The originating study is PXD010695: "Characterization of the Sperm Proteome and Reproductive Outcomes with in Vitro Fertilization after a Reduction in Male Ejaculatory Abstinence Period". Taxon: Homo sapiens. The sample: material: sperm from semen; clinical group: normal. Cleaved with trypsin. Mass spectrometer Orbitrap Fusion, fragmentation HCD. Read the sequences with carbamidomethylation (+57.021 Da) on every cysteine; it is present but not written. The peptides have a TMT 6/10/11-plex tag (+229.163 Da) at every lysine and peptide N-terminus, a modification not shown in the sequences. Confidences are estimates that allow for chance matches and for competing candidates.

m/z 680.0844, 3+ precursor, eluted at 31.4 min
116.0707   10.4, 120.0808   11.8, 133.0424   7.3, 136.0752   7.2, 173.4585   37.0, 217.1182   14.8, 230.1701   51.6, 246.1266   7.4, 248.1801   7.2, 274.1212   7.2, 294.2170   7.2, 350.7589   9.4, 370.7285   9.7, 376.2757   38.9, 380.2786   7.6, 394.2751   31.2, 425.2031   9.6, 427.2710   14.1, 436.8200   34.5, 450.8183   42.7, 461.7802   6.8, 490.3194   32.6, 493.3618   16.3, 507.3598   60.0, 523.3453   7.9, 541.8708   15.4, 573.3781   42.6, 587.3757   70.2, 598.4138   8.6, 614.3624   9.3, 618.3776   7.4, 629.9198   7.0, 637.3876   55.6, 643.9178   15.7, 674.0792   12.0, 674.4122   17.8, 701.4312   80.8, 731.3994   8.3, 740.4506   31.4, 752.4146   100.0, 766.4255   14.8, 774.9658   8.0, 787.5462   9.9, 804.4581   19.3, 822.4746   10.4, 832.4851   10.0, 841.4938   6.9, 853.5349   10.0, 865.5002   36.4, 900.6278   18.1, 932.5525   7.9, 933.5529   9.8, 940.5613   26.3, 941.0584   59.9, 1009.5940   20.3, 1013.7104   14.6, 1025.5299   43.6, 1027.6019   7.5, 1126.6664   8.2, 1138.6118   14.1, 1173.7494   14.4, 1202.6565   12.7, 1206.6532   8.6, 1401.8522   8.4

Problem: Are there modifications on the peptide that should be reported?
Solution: No, none.

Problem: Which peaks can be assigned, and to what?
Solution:
* 376.2757 = y1+ +K
* 490.3194 = y2+ +N
* 637.3876 = y3+ +F
* 752.4146 = y4+ +D
* 865.5002 = y5+ +I
* 1025.5299 = y6+ +C
* 1138.6118 = y7+ +L
* 294.2170 = b1++ +K
* 350.7589 = b2++ +L
* 787.5462 = b3+ +S
* 394.2751 = b3++
* 900.6278 = b4+ +L
* 450.8183 = b4++
* 1013.7104 = b5+ +L
* 507.3598 = b5++
* 1173.7494 = b6+ +C
* 587.3757 = b6++
* 643.9178 = b7++ +I
* 1401.8522 = b8+ +D
* 701.4312 = b8++
* 774.9658 = b9++ +F
* 674.0792 = p-H2O+++
* 674.4122 = p-NH3+++
* 246.1266 = internal LC-CO
* 274.1212 = internal LC
* 120.0808 = F immonium
* 133.0424 = C(cam) immonium
* 230.1701 = whole tag

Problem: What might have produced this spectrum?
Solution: KLSLLCIDFNK 99%

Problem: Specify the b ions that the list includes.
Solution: b1, b2, b3, b4, b5, b6, b7, b8 and b9.

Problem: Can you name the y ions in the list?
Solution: y1, y2, y3, y4, y5, y6 and y7.